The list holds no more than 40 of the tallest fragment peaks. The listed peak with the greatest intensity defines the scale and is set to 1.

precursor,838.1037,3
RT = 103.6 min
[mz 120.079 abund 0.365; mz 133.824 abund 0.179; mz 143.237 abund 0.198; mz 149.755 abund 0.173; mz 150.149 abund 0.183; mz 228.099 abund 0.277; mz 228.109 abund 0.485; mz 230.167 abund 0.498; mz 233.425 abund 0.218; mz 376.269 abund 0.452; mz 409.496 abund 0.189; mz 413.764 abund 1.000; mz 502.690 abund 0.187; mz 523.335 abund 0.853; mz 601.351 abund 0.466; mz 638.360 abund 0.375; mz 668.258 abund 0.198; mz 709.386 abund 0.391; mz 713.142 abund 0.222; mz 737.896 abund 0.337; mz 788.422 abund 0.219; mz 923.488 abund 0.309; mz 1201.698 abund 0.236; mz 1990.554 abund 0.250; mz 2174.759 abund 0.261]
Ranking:
* [TMT6plex]-VMK[TMT6plex]ELDENGDGEVDFK[TMT6plex] (90%)
PTMs: a TMT 6/10/11-plex tag on the N-terminus, a TMT 6/10/11-plex tag on K3 and a TMT 6/10/11-plex tag on K16
Elemental formula: C101[13C]12H181N22[15N]3O36S
Monoisotopic mass: 2511.3135 Da
Precursor mass error: -9.7 ppm
Intensity explained: 42%
Neutral mass: 2511.289 Da
Peak labels:
immonium F	120.079
whole tag	230.167
y1+	376.269
y2+	523.335
y3+	638.360
b8++	709.386
b9++	737.896
y6+	923.488

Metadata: Sampled organism(s): Mus musculus. The peptides result from digestion with trypsin. Spectra were acquired by HCD fragmentation; the instrument was Orbitrap Exploris 240.